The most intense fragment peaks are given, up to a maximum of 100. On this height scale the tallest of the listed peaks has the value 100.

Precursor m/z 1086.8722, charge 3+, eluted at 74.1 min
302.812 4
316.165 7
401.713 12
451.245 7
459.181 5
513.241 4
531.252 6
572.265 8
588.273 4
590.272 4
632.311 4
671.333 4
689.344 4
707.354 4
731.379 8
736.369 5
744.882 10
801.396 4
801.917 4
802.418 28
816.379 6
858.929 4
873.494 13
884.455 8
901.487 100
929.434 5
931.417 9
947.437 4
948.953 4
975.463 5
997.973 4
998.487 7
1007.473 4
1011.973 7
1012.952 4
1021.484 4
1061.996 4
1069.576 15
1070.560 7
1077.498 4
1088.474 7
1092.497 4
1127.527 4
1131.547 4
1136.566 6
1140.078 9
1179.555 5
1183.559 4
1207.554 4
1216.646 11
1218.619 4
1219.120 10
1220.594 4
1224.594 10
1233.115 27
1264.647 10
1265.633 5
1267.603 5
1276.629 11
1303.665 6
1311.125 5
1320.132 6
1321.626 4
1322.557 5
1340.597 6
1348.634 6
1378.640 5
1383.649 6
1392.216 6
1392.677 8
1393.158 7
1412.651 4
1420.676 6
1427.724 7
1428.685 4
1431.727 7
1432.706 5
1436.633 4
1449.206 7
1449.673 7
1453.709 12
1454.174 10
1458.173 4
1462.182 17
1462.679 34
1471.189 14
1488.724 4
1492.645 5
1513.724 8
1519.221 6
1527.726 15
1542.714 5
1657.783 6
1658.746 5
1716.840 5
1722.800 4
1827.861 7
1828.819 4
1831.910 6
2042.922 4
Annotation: y8 = 707.354, y12 = 1136.566, y14 = 1264.647, y15 = 1427.724, y16 = 1542.714, y17 = 1657.783, y19 = 1827.861, y21 = 2042.922, y24(2+) = 1179.555, b5 = 632.311, b6 = 731.379, b7 = 802.418, b7(2+) = 401.713, b8 = 901.487, b8(2+) = 451.245, b10 = 1069.576, b11 = 1216.646, b12 = 1303.665, b13 = 1431.727, b14 = 1488.724, b14(2+) = 744.882, b16 = 1716.840, b16(2+) = 858.929, b17 = 1831.910, b18(2+) = 997.973, b20(2+) = 1061.996, b21(2+) = 1140.078, b22(2+) = 1183.559, b23(2+) = 1233.115, b24(2+) = 1276.629, b25(2+) = 1320.132, b26(2+) = 1348.634, b28(2+) = 1420.676, b29(2+) = 1471.189, b30(2+) = 1527.726, y8-18 = 689.344, y25-17(2+) = 1220.594, b8-17 = 884.455, b14-17(2+) = 736.369, b21-17(2+) = 1131.547, b23-17(2+) = 1224.594, b24-18(2+) = 1267.603, b25-18(2+) = 1311.125, b27-17(2+) = 1383.649, b29-18(2+) = 1462.182, b29-17(2+) = 1462.679, b30-17(2+) = 1519.221, a8 = 873.494, int PAF = 316.165, int PAFSQ = 531.252, int PAFSQG = 588.273
Likeliest peptide: QRPYSVAVPAFSQGLDDYGARSVSSGSGTLVS
Estimated probability: 95%
Close rivals: none in contention
Precursor error: -0.2 ppm | Cleavage: one end was not made by the enzyme

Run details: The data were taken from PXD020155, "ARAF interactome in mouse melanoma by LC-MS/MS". Sample species: Mus musculus. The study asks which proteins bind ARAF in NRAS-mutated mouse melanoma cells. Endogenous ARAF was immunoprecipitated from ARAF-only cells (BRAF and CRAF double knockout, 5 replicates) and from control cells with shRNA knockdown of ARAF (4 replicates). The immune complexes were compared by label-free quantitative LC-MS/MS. The sample: strain: NRAS-mutated mouse melanoma cells; material: cultured melanoma cells; medium: HAM F-12 with 10% fetal bovine serum; extract: anti-ARAF immunoprecipitation, on-bead tryptic digest. Protease used: trypsin. Spectra from Q Exactive HF-X, fragmentation method HCD.